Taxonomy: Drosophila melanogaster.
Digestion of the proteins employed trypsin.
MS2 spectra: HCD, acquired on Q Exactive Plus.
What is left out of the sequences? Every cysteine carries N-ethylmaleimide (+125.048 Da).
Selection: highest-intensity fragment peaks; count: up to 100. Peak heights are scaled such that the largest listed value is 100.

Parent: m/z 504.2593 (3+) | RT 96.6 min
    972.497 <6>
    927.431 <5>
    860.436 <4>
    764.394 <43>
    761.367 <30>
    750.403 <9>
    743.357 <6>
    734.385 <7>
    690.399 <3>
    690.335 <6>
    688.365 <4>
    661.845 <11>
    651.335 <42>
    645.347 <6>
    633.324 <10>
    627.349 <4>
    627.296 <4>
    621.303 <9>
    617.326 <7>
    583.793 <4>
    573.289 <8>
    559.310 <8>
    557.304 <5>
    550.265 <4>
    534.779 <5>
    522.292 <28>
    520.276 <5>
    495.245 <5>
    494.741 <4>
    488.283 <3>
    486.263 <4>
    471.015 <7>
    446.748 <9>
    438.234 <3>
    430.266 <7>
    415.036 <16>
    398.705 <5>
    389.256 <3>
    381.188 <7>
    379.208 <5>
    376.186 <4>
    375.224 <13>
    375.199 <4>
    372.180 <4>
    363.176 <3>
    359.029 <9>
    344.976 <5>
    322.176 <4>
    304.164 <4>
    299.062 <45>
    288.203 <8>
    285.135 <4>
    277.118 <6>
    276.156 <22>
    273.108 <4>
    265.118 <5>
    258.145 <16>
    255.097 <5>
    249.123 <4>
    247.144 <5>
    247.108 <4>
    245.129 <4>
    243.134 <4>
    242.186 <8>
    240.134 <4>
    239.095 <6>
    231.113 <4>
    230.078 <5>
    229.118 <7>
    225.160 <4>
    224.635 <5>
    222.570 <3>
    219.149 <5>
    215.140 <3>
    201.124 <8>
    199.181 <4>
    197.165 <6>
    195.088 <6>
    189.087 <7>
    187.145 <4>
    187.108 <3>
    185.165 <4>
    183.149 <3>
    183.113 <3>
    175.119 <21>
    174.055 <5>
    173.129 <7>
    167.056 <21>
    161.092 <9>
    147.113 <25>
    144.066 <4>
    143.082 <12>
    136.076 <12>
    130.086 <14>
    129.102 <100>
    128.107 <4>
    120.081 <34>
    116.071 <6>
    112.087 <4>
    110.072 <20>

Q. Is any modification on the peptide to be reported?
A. Yes, list deamidation on Q12.

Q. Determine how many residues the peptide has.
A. 13 residues long.

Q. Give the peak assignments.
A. 147.113 is y1 +K; 276.156 is y2 +Q[+0.9840]; 375.224 is y3 +V; 522.292 is y4 +F; 651.335 is y5 +E; 750.403 is y6 +V; 661.845 is y11(2+); 189.087 is b2 +ST; 430.266 is b4 +KI; 559.310 is b5 +E; 761.367 is b7 +SD; 381.188 is b7(2+); 860.436 is b8 +V; 495.245 is b9(2+) +E; 129.102 is y1-H2O; 130.086 is y1-NH3; 258.145 is y2-H2O; 633.324 is y5-H2O; 743.357 is b7-H2O; 372.180 is b7-H2O(2+); 161.092 is a2; 376.186 is internal VEF; 120.081 is imm F

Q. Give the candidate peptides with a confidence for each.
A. STKIESDVEFVQ[+0.9840]K
Est. probability: 99%

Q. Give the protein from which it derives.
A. Valine--tRNA ligase (ValRS, A0A0B4KF06), residues 895 to 907 (shared; other genes: 1).

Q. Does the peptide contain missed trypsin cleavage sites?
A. It contains 1, located after K3.

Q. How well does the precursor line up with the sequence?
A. The m/z should be 504.2594 in theory, so the error is -0.1 ppm.

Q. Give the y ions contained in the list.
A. y1, y2, y3, y4, y5, y6 and y11.